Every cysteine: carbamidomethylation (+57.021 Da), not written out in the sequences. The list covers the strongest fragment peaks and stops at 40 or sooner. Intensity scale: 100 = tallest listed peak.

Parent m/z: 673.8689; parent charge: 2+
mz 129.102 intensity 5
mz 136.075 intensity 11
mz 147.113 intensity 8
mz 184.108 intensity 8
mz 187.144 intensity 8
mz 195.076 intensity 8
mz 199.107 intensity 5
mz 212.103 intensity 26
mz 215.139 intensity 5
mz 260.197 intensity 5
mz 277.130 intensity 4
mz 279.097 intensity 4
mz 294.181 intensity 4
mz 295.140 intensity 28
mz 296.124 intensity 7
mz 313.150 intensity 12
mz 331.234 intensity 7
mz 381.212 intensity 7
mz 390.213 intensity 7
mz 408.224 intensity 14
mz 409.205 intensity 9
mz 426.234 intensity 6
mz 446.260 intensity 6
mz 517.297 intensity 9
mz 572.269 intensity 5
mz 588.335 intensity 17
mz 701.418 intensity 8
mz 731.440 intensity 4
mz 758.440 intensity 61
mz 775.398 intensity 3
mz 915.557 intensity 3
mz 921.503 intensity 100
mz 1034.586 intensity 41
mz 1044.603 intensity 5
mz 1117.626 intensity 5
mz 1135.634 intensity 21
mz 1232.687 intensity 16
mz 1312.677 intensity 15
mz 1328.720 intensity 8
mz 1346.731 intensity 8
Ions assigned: y1 at 147.113 | y2 at 260.197 | y3 at 331.234 | y4 at 446.260 | y5 at 517.297 | y6 at 588.335 | y7 at 701.418 | y8 at 758.440 | y9 at 921.503 | y10 at 1034.586 | y11 at 1135.634 | y12 at 1232.687 | b2 at 212.103 | b3 at 313.150 | b4 at 426.234 | y1-H2O at 129.102 | y11-H2O at 1117.626 | b2-NH3 at 195.076 | b3-H2O at 295.140 | b3-NH3 at 296.124 | b4-H2O at 408.224 | b4-NH3 at 409.205 | b5-NH3 at 572.269 | a2 at 184.108 | parent at 1346.731 | int TL-CO at 187.144 | int PT at 199.107 | int TL at 215.139 | immonium Y at 136.075
Leading candidate: NPTLYGLAADALK (confidence 99%)
Modifications: none | Calculated mass: 1345.7242 Da | Precursor mass error: -0.7 ppm | Bond coverage: 12 of 12 | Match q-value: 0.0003 | Residues the ladder does not order: none

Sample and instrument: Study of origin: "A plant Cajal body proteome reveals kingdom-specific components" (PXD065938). Sample source (organism): Nicotiana benthamiana. Sample conditions: material: leaf nuclear fractions and isolated Cajal bodies; extract: fluorescence-activated sorted nuclei and particles, crosslink reversed; method: label-free, Orbitrap Exploris 480, top20 HCD; pooled peak list. The peptides come from proteins digested with trypsin. Note that fragments of known charge are reported as if singly charged.